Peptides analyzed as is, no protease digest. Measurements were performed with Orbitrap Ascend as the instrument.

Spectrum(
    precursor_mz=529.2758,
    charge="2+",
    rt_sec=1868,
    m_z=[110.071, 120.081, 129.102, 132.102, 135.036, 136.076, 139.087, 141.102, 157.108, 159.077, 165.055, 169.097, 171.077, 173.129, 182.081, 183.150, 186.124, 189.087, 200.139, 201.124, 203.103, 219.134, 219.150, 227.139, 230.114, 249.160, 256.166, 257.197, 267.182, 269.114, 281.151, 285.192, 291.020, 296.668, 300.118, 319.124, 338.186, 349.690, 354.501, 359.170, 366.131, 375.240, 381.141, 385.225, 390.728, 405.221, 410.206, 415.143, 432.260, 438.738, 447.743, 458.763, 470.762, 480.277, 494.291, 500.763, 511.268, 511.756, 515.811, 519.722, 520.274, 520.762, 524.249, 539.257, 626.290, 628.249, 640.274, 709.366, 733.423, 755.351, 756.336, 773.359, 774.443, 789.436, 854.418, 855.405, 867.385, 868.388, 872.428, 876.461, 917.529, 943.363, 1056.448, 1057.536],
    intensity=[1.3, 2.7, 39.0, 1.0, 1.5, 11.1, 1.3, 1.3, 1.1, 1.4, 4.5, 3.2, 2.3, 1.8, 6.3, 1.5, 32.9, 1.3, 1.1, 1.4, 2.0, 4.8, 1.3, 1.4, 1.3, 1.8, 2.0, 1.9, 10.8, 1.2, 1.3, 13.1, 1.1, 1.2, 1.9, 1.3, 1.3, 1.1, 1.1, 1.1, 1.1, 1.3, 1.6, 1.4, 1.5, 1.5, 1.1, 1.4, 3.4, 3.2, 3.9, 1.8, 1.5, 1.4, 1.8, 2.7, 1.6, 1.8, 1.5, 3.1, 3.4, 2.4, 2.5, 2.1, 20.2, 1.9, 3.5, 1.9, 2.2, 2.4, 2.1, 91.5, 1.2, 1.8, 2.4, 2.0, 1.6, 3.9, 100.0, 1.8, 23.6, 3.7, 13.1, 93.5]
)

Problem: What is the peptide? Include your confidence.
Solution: GKVFSRNSY (confidence 0.99)

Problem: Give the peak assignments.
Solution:
- 120.081: imm. F
- 136.076: imm. Y
- 169.097: b2-NH3+
- 182.081: y1+
- 186.124: b2+
- 257.197: a3+
- 267.182: b3-H2O+
- 269.114: y2+
- 285.192: b3+
- 366.131: y3-NH3+
- 375.240: int. KVF
- 432.260: b4+
- 438.738: b8++
- 500.763: y8++
- 520.274: precursor-H2O++
- 520.762: precursor-NH3++
- 539.257: y4+
- 626.290: y5+
- 755.351: y6-H2O+
- 756.336: y6-NH3+
- 773.359: y6+
- 789.436: b7+
- 854.418: y7-H2O+
- 855.405: y7-NH3+
- 872.428: y7+
- 876.461: b8+
- 1057.536: precursor+